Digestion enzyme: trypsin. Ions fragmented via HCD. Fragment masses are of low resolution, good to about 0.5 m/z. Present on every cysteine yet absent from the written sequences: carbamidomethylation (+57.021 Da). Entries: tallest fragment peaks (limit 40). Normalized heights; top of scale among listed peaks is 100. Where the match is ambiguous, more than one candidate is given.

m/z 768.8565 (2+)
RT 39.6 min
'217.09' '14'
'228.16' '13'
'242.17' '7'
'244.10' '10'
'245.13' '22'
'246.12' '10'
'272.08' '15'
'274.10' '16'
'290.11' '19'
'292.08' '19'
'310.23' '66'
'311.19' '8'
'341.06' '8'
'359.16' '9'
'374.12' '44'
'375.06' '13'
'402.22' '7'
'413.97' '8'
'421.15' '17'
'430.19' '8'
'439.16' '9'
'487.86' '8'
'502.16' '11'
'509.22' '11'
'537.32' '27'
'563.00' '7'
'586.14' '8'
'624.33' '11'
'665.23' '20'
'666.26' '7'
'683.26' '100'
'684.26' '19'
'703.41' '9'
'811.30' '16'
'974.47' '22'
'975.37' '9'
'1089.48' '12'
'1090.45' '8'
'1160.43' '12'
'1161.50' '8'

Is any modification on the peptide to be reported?
No modifications to list.

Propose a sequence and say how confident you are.
MGTSADYKPFEYK
Estimated probability: 0.99

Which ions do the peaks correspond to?
y5+ = 683.26, y2+ = 310.23, y7+ = 974.47, y5+ M+1 = 684.26, b3+ = 290.11, y2-H2O+ = 292.08, y3-H2O+ = 421.15, y6+ = 811.30, b3-H2O+ = 272.08, y9+ = 1160.43, y8+ = 1089.48, y10++ = 624.33, y3+ = 439.16, b4-H2O+ = 359.16, y12++ = 703.41, y7+ M+1 = 975.37, y8+ M+1 = 1090.45, y9+ M+1 = 1161.50, y4+ = 586.14, b5-H2O+ = 430.19, y7++ = 487.86, b6+ = 563.00